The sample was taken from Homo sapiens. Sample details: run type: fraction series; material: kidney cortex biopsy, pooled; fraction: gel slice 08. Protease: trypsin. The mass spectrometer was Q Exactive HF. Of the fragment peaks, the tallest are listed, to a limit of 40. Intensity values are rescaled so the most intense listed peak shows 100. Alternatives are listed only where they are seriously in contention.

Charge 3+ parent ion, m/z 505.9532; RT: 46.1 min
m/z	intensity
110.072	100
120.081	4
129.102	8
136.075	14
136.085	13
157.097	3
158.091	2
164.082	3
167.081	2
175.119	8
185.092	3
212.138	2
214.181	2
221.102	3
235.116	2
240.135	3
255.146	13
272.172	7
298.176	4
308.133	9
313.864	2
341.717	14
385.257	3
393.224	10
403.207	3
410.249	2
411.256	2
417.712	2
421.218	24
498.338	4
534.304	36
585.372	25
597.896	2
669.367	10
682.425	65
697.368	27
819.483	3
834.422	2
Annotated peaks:
110.072	imm H
682.425	y6
534.304	b5
697.368	b6
585.372	y5
421.218	b4
341.717	y6++
136.075	imm Y
136.085	a1
255.146	y2-NH3
393.224	a4
308.133	b3
175.119	y1
272.172	y2
498.338	y4
298.176	internal-PSL
157.097	internal-PS-CO
403.207	b4-H2O
221.102	b2
819.483	y7
385.257	y3
185.092	internal-PS
164.082	b1
417.712	b7++
834.422	b7
167.081	internal-PS-H2O
158.091	y1-NH3
410.249	y7++
ID: [+26.0157]-HGSIIYHPSLLPR [75%] or [+26.0157]-HGSIIYHPSILPR [15%]